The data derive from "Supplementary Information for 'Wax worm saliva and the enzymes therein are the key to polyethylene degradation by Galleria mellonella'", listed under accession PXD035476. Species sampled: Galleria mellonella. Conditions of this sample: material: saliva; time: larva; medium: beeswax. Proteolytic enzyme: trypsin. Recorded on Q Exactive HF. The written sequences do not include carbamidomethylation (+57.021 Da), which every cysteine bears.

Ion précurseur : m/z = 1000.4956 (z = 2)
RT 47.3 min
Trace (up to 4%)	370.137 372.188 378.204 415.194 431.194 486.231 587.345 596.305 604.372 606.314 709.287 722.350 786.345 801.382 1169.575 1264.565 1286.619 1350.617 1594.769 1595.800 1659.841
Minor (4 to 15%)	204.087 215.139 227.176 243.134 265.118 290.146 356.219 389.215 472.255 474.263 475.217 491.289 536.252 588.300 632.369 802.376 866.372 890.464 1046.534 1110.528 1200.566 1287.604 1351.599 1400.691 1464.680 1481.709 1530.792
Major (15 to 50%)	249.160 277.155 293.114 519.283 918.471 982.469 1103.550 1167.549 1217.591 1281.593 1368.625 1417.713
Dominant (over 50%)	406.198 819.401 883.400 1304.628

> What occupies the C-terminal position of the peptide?
R, that is, arginine.

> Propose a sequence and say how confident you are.
IYELLSNGQVPSYM(+15.99)VDR
Conf.: confident

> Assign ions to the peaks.
215.139 (internal EL-CO); 227.176 (internal LL); 243.134 (internal EL); 249.160 (a2+); 265.118 (internal YE-CO); 277.155 (b2+); 290.146 (y2+); 293.114 (internal YE); 356.219 (internal ELL); 372.188 (y3-NH3+); 378.204 (a3+); 389.215 (y3+); 406.198 (b3+); 472.255 (y4-CH4SO+); 491.289 (a4+); 519.283 (b4+); 536.252 (y4+); 604.372 (a5+); 632.369 (b5+); 709.287 (internal PSYM(+15.99)VD); 722.350 (y6-CH4SO+); 786.345 (y6+); 819.401 (y7-CH4SO+); 866.372 (y7-NH3+); 883.400 (y7+); 890.464 (b8+); 918.471 (y8-CH4SO+); 982.469 (y8+); 1046.534 (y9-CH4SO+); 1103.550 (y10-CH4SO+); 1110.528 (y9+); 1167.549 (y10+); 1217.591 (y11-CH4SO+); 1264.565 (y11-NH3+); 1281.593 (y11+); 1304.628 (y12-CH4SO+); 1350.617 (y12-H2O+); 1351.599 (y12-NH3+); 1368.625 (y12+); 1417.713 (y13-CH4SO+); 1464.680 (y13-NH3+); 1481.709 (y13+); 1530.792 (y14-CH4SO+); 1659.841 (y15-CH4SO+)

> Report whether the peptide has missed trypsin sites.
There are none.

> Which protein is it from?
Arylphorin (LOC113516268, Q24995), residues 589 to 605.

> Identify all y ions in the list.
y2, y3, y4, y6, y7, y8, y9, y10, y11, y12 and y13.